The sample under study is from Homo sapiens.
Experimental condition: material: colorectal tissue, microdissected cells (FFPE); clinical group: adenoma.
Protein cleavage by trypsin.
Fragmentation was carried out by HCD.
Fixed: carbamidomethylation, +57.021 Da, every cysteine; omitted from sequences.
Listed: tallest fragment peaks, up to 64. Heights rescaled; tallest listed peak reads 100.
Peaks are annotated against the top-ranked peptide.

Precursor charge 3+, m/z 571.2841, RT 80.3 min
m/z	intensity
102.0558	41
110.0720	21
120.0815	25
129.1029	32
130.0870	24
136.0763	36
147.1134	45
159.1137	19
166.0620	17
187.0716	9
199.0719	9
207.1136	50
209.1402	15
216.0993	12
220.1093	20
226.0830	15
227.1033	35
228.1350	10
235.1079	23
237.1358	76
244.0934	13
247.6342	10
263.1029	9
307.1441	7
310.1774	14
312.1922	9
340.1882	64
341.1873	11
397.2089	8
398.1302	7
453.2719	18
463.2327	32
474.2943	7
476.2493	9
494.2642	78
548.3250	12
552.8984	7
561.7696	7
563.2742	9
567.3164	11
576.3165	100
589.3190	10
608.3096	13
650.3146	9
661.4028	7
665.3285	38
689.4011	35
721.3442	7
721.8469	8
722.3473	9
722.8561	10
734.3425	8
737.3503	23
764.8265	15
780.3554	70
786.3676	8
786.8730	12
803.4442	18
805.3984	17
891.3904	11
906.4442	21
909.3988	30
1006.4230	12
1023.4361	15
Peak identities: y1 at 147.1134, y2 at 310.1774, y3 at 397.2089, y4 at 494.2642, y4++ at 247.6342, y5 at 608.3096, y6 at 665.3285, y7 at 780.3554, y8 at 909.3988, y9 at 1023.4361, b2 at 237.1358, b4 at 463.2327, b5 at 576.3165, b6 at 689.4011, b7 at 803.4442, y1-H2O at 129.1029, y1-NH3 at 130.0870, y4-H2O at 476.2493, y8-H2O at 891.3904, y9-NH3 at 1006.4230, a2 at 209.1402, a5 at 548.3250, a6 at 661.4028, int(NE-CO) at 216.0993, int(NE-H2O) at 226.0830, int(PE) at 227.1033, int(IN) at 228.1350, int(NE) at 244.0934, int(PEI) at 340.1882, int(PEII) at 453.2719, int(PEIIN) at 567.3164, E immonium at 102.0558, H immonium at 110.0720, Y immonium at 136.0763
Sequences that fit:
1) VHPEIINEN(deam)GNPSYK	0.99
Mods: deamidation on N9
Calculated mass: 1710.8213 Da
Precursor error: +5.3 ppm
Intensity explained: 71%
Species: Homo sapiens
Observed mass: 1710.830 Da
Residues whose order the peaks leave open: V1-H2, P3-E4